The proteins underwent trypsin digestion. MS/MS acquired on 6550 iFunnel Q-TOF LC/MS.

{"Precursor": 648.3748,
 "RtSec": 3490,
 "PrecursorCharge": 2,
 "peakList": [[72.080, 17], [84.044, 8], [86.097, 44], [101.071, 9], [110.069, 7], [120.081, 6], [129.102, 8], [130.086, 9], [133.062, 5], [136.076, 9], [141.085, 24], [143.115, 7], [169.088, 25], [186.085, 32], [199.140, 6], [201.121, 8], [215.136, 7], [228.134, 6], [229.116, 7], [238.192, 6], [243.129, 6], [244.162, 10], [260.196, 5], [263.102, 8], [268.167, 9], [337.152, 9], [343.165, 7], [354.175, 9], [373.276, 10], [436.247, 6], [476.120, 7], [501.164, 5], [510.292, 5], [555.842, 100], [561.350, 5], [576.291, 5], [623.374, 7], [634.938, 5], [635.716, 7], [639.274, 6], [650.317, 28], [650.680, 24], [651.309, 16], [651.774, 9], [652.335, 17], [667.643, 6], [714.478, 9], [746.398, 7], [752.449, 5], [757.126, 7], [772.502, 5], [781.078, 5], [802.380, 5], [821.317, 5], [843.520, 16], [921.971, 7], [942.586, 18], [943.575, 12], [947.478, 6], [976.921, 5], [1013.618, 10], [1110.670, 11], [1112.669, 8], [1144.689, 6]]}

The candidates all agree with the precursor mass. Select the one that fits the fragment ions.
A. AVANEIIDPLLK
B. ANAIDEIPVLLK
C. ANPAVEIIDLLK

C

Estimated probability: 0.99
Peak identities: {"72.080": "immonium V", "84.044": "immonium E-18", "86.097": "immonium L/I", "129.102": "y1-18", "130.086": "y1-17", "186.085": "b2", "201.121": "int. VE-28", "229.116": "int. VE", "260.196": "y2", "268.167": "int. PAV", "337.152": "b4-17", "354.175": "b4", "373.276": "y3", "510.292": "int. PAVEI", "555.842": "y10^2", "623.374": "int. PAVEII", "714.478": "y6", "843.520": "y7", "942.586": "y8", "1013.618": "y9", "1110.670": "y10"}